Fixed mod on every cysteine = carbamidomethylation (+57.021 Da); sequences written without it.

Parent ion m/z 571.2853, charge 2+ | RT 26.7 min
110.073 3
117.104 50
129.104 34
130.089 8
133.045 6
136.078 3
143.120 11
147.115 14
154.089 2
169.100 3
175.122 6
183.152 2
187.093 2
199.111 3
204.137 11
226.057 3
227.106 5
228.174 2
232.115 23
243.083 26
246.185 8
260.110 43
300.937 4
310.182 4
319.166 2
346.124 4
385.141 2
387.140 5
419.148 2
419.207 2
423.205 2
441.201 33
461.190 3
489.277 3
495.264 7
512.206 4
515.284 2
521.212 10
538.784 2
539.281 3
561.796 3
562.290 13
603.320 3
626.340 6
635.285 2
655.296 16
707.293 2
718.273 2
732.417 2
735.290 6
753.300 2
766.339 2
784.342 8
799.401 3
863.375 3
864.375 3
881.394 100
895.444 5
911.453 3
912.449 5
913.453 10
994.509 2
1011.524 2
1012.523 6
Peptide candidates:
#1 EGDTIHAVDGK (weak)
What each peak is:
110.073 → immonium H
130.089 → y1-NH3
147.115 → y1
204.137 → y2
319.166 → y3
385.141 → b4-H2O
635.285 → b6-H2O
994.509 → y10-H2O
1012.523 → y10

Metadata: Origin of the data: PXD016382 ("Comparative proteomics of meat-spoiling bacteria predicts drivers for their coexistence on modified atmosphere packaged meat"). Sample details: material: bacterial cells; medium: meat simulation medium; time: exponential growth phase. Digestion enzyme: trypsin. Precursors were fragmented using HCD; instrument: Q Exactive HF-X.